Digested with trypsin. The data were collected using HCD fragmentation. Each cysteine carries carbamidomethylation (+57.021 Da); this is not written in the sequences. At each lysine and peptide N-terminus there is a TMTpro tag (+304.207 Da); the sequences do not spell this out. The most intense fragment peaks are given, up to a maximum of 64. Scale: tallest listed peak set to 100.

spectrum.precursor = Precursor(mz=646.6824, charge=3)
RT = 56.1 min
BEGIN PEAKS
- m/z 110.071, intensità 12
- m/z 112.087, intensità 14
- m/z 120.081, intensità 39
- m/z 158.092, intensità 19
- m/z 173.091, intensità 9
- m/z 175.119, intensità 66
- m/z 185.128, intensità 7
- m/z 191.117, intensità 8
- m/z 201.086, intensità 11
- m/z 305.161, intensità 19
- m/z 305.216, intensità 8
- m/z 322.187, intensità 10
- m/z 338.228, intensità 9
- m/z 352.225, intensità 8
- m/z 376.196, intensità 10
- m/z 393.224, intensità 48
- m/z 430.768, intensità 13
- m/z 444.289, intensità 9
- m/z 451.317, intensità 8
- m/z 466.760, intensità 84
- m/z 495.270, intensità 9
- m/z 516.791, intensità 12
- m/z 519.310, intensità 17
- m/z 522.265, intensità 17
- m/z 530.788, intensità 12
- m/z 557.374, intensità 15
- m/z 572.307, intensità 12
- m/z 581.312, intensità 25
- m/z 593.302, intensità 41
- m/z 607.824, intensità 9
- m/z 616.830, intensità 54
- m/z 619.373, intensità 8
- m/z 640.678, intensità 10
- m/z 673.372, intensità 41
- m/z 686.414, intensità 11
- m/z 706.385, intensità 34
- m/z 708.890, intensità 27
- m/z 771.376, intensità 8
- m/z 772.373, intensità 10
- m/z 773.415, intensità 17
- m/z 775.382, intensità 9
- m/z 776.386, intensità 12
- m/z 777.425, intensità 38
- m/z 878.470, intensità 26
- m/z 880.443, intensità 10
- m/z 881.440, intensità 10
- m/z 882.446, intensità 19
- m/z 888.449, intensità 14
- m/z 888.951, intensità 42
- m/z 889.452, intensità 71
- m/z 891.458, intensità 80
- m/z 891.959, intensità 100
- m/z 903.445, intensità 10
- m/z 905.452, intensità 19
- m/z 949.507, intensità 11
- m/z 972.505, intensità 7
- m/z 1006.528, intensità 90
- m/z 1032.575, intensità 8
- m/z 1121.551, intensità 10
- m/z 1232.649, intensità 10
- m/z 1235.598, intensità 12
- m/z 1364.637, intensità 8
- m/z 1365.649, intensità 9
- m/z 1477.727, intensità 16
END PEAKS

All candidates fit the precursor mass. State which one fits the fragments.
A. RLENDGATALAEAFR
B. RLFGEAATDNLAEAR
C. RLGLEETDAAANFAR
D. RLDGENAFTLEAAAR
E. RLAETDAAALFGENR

RLENDGATALAEAFR, choice A. Series b and y, matched ions: 24 for A, 5 for B, 5 for C, 7 for D and 3 for E.

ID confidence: firm
Peaks accounted for: imm. R-NH3 = 112.087; imm. F = 120.081; y1-NH3 = 158.092; AT internal = 173.091; y1 = 175.119; AL internal = 185.128; AE internal = 201.086; y2-NH3 = 305.161; cleaved tag = 305.216; y2 = 322.187; b3 2+ = 352.225; y3-NH3 = 376.196; y3 = 393.224; b5 2+ = 466.760; b6 2+ = 495.270; y4 = 522.265; b7 2+ = 530.788; b2-NH3 = 557.374; b8-H2O 2+ = 572.307; b8 2+ = 581.312; y5 = 593.302; b9-H2O 2+ = 607.824; b9 2+ = 616.830; precursor-H2O 3+ = 640.678; b10 2+ = 673.372; b3-NH3 = 686.414; y6 = 706.385; b11 2+ = 708.890; b12 2+ = 773.415; y7 = 777.425; y8 = 878.470; y9 = 949.507; b6-NH3 = 972.505; y10 = 1006.528; y11 = 1121.551; b9 = 1232.649; y12 = 1235.598; y13 = 1364.637; y13 M+1 = 1365.649; y14 = 1477.727